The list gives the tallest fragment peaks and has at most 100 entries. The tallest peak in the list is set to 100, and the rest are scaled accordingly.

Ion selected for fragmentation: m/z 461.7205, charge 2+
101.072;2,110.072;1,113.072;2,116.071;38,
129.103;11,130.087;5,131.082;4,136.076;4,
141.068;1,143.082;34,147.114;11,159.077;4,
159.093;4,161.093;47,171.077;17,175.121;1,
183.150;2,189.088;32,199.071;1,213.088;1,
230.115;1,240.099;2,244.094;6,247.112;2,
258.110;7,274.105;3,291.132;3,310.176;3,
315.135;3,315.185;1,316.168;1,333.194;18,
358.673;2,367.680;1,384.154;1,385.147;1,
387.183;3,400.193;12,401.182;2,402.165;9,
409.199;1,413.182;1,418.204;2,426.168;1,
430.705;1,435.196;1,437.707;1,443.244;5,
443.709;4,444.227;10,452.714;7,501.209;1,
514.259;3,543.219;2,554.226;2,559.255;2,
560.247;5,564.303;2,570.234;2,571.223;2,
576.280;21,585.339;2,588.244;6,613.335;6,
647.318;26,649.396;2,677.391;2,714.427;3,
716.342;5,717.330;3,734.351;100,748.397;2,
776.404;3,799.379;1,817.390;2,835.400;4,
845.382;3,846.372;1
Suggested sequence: STSADQWK - confident
Elemental formula: C39H59N11O15
Precursor mass error: +7.8 ppm
Intensity explained: 68%
Backbone bonds with an ion: 6 of 7
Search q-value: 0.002
Observed mass: 921.426 Da
Identified fragments:
y1: 147.11
y2: 333.19
y4: 576.28
y5: 647.32
y6: 734.35
y6^2: 367.68
y7: 835.40
y7^2: 418.20
b2: 189.09
y1-H2O: 129.10
y1-NH3: 130.09
y2-H2O: 315.19
y2-NH3: 316.17
y3-H2O: 443.24
y3-NH3: 444.23
y4-NH3: 559.26
y6-H2O: 716.34
y6-NH3: 717.33
y6-H2O^2: 358.67
y7-H2O: 817.39
y7-H2O^2: 409.20
b2-H2O: 171.08
b3-H2O: 258.11
a2: 161.09
precursor-H2O^2: 452.71
SA-CO internal: 131.08
SA-H2O internal: 141.07
SA internal: 159.08
DQ internal: 244.09
SAD internal: 274.11
SADQ internal: 402.17
ADQW internal: 501.21
imm. Q: 101.07
imm. W: 159.09

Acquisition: Source species: Desulfofundulus sp. TPOSR. Conditions of this sample: strain: TPOSR (DSM 110707); genome: GCF_011393055.1; material: cells; treatment: methanol (20 mM) as electron donor; time: mid-exponential phase. Proteins were proteolysed with trypsin. These are HCD spectra acquired on Orbitrap Exploris 480.